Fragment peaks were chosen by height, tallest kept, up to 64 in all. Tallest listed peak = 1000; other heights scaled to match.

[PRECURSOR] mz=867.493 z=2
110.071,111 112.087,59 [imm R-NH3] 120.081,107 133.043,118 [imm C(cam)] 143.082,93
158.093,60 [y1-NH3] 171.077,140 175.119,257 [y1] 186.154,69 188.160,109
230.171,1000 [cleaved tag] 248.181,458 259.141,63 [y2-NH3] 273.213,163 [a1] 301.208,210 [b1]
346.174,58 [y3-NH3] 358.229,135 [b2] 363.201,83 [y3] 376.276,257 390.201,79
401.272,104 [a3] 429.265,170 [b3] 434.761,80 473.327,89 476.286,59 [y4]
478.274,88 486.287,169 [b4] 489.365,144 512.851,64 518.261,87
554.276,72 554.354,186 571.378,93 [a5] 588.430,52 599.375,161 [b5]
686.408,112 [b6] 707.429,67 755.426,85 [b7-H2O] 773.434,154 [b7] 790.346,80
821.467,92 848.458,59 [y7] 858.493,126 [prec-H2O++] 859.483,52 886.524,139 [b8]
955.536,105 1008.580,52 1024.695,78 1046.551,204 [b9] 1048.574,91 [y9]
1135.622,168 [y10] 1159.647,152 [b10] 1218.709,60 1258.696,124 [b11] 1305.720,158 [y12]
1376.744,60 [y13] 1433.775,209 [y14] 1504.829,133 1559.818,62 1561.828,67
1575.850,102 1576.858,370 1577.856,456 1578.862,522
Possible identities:
* (tmt)-AGAGLSSLC(cam)LVLSTR (0.99)
Modified residues: a TMT 6/10/11-plex tag on the N-terminus and carbamidomethylation on C9 | Chemical formula: C71[13C]4H133N20[15N]O23S | Bonds covered: 13 of 14 | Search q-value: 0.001 | Protein match: Putative hydrolase DDAH2 (DDAH2, O95865) | Protein positions: 268-282 | Taxon: Homo sapiens | Measured neutral mass: 1732.971 Da | Order not fixed by the main ion series: S13-T14

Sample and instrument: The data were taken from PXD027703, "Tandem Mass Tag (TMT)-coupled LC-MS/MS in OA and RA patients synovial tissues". The sample under study is from Homo sapiens. The digestion used trypsin. MS2 spectra: HCD, acquired on Q Exactive.